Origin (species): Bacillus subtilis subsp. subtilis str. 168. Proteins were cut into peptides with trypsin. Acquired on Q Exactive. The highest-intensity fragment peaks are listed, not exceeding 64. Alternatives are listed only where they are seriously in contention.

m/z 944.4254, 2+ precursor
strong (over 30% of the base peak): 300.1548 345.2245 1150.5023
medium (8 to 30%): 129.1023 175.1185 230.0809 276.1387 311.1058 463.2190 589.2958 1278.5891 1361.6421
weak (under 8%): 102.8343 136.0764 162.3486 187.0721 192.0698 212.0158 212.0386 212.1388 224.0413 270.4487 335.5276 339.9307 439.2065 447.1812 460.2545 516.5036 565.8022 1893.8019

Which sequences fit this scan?
1. DAIYM(ox)KPDFSDEDGIR (very high, 99%)

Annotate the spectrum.
175.1185 = y1, 345.2245 = y3, 460.2545 = y4, 589.2958 = y5, 1150.5023 = y10, 1278.5891 = y11, 187.0721 = b2, 300.1548 = b3, 463.2190 = b4, 1361.6421 = y12-CH4SO, 276.1387 = int(M(ox)K), 311.1058 = int(YM(ox)), 136.0764 = immonium Y

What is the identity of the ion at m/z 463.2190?
That's b4 at m/z 463.2190, in other words the first 4 residues (DAIY), charge 1+.

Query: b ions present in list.
b2, b3 and b4.

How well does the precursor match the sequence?
The m/z calculates to 944.4251, so the error is +0.3 ppm.